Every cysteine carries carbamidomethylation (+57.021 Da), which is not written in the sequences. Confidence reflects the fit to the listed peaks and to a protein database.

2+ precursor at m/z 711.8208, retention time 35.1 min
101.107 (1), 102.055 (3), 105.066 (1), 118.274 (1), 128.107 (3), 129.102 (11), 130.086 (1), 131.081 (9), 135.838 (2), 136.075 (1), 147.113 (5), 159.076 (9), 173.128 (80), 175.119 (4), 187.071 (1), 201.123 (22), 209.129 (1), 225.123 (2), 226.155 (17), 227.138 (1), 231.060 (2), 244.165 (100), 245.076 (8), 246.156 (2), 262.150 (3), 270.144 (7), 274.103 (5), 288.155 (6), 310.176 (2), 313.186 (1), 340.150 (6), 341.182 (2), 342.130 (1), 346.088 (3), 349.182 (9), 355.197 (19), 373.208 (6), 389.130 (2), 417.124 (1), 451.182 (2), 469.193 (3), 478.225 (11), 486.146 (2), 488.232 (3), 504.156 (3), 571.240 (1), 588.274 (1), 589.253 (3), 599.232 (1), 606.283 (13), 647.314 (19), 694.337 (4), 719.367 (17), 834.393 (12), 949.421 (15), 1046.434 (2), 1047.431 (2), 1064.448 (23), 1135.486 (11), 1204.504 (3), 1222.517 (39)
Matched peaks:
a2+: 173.128
y11+: 1222.517
y9+: 1064.448
b2+: 201.123
y6+: 719.367
y8+: 949.421
y5+: 606.283
y7+: 834.393
y10+: 1135.486
y4+: 478.225
y3+: 349.182
int(SA-CO): 131.081
int(SA): 159.076
b3-H2O+: 270.144
b3+: 288.155
int(SAD): 274.103
y1+: 175.119
int(DDD): 346.088
y11-H2O+: 1204.504
y2+: 262.150
imm E: 102.055
b4-H2O+: 341.182
int(SADD): 389.130
y9-H2O+ M+1: 1047.431
y9-H2O+: 1046.434
int(DD): 231.060
int(AD): 187.071
int(ADDD): 417.124
b6-H2O+: 571.240
y5-H2O+: 588.274
Plausible peptides: {"SISADDDLQESSR": "confident, 99%"}
Mods: none
Formula: C55H91N17O27
Error: +0.0 ppm
Intensity explained: 57%
Protein: Negative elongation factor E (NELFE, P18615)
Location: 113-125
Protein's organism: Homo sapiens
Neutral mass: 1421.627 Da
Order not shown by the fragments: S1-I2

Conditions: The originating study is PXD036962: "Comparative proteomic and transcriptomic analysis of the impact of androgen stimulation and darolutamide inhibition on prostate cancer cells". In terms of species, the sample is from Homo sapiens. The protein sample was treated with trypsin for digestion. Spectra were recorded on Q Exactive Plus using HCD fragmentation.